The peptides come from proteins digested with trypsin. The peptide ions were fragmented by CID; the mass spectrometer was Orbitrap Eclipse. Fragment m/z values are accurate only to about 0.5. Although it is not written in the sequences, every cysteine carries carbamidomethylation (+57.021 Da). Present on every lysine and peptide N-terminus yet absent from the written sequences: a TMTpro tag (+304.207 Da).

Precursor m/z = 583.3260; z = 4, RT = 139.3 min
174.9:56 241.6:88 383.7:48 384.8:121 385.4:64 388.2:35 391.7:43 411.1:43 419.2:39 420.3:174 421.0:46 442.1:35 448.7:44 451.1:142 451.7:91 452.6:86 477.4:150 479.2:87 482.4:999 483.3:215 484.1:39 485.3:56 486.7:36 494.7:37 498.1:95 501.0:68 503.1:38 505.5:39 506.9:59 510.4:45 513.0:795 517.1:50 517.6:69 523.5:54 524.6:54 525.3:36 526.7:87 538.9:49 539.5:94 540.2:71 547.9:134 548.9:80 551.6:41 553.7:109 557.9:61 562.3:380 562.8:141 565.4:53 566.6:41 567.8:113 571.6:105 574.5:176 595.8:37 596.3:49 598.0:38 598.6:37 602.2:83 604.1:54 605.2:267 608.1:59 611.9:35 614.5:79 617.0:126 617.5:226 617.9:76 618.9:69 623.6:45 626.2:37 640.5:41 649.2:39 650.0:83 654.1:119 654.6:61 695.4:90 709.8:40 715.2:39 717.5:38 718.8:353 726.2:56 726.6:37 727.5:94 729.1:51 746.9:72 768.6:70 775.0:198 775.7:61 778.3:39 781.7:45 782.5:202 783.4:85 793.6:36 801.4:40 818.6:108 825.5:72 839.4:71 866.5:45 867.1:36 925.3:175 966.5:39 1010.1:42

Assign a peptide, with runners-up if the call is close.
ANDYANAVLQALSNVPPLR
Estimated probability: 99%

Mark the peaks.
y4^2 = 241.6, b6^2 = 477.4, y4 = 482.4, y4 13C = 483.3, b7^2 = 513.0, y10^2 = 547.9, b8^2 = 562.3, b3 = 605.2, y12^2 = 654.1, y6 = 695.4, b11^2 = 718.8, b12^2 = 775.0, y7 = 782.5, y7 13C = 783.4, b13^2 = 818.6, b5 = 839.4, b15^2 or a6 = 925.3, y9 = 966.5

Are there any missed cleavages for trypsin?
None present.

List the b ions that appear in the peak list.
b3, b5, b6, b7, b8, b11, b12 and b13.